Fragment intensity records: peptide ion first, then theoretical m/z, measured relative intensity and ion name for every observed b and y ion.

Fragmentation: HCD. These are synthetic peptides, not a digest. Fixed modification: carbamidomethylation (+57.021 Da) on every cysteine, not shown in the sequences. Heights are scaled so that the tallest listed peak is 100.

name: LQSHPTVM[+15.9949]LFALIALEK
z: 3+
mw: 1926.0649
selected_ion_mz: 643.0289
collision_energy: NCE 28
mz: [147.113, 242.150, 276.155, 329.182, 382.208, 389.239, 452.779, 455.726, 460.277, 466.241, 512.268, 563.294, 573.361, 582.839, 585.802, 621.321, 677.863, 686.445, 731.423, 757.482, 763.410, 843.468, 904.550, 907.498, 910.445, 1017.634, 1023.529, 1164.670, 1170.598, 1241.635]
intensity: [8, 14, 10, 1, 7, 11, 2, 65, 27, 6, 29, 3, 41, 2, 16, 16, 5, 52, 8, 100, 24, 11, 52, 6, 42, 22, 37, 2, 2, 3]
ion: ["y1", "b2", "y2", "b3", "b7 2+", "y3", "y8 2+", "b8 2+", "y4", "b4", "b9 2+", "b5", "y5", "y10 2+", "b10 2+", "b11 2+", "b12 2+", "y6", "y13 2+", "y7", "b7", "y15 2+", "y8", "y16 2+", "b8", "y9", "b9", "y10", "b10", "b11"]

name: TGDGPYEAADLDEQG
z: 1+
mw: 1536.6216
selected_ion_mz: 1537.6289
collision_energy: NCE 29
mz: [204.098, 331.125, 561.251, 591.241, 676.278, 720.284, 747.316, 791.321, 818.353, 862.358, 977.385, 1090.469, 1205.496, 1207.511, 1264.533, 1334.538, 1462.597]
intensity: [10, 10, 10, 32, 11, 53, 11, 57, 13, 58, 100, 54, 53, 16, 21, 26, 20]
ion: ["y2", "b4", "y5", "b6", "y6", "b7", "y7", "b8", "y8", "b9", "b10", "b11", "b12", "y11", "y12", "b13", "b14"]

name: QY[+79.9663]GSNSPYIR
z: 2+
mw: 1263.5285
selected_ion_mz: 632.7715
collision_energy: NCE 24
mz: [175.119, 288.203, 372.096, 429.117, 451.266, 516.149, 548.319, 630.192, 635.351, 717.224, 749.394, 836.426, 893.448, 1090.424, 1136.477]
intensity: [29, 13, 19, 3, 8, 3, 100, 4, 46, 3, 18, 9, 39, 2, 8]
ion: ["y1", "y2", "b2", "b3", "y3", "b4", "y4", "b5", "y5", "b6", "y6", "y7", "y8", "b9", "y9"]

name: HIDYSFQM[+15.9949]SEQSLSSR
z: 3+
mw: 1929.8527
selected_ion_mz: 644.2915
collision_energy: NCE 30
mz: [175.119, 251.150, 262.151, 349.183, 366.177, 382.174, 446.203, 462.267, 519.721, 529.241, 549.299, 616.273, 677.358, 763.341, 806.400, 891.400, 893.432, 1038.435, 1040.468]
intensity: [15, 34, 15, 47, 16, 9, 8, 32, 29, 21, 84, 67, 100, 49, 42, 55, 96, 5, 29]
ion: ["y1", "b2", "y2", "y3", "b3", "b6 2+", "b7 2+", "y4", "b8 2+", "b4", "y5", "b5", "y6", "b6", "y7", "b7", "y8", "b8", "y9"]

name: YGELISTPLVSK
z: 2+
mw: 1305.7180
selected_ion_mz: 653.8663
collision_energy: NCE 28
mz: [147.113, 221.092, 234.145, 333.213, 350.135, 463.219, 543.350, 576.303, 644.398, 663.335, 731.430, 844.514, 957.598, 1086.641, 1143.662]
intensity: [3, 39, 20, 8, 91, 55, 30, 13, 18, 2, 100, 55, 21, 3, 8]
ion: ["y1", "b2", "y2", "y3", "b3", "b4", "y5", "b5", "y6", "b6", "y7", "y8", "y9", "y10", "y11"]

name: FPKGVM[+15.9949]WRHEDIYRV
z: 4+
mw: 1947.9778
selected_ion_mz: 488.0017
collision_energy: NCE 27
mz: [118.086, 245.128, 428.882, 437.251, 467.224, 526.261, 550.335, 559.273, 568.959, 578.298, 601.310, 637.325, 665.362, 700.332, 756.874, 788.888, 852.936]
intensity: [9, 6, 3, 15, 18, 6, 9, 6, 30, 12, 100, 12, 6, 6, 6, 12, 3]
ion: ["y1", "b2", "b10 3+", "y3", "b11 3+", "y12 3+", "y4", "b13 3+", "y13 3+", "b9 2+", "y14 3+", "y9 2+", "y5", "b11 2+", "b12 2+", "y12 2+", "y13 2+"]

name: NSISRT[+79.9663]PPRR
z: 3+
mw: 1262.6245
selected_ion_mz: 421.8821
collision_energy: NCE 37
mz: [175.119, 202.082, 214.640, 263.166, 315.166, 428.273, 525.326, 558.299]
intensity: [69, 16, 13, 100, 5, 25, 18, 5]
ion: ["y1", "b2", "y3 2+", "y4 2+", "b3", "y3", "y4", "b5"]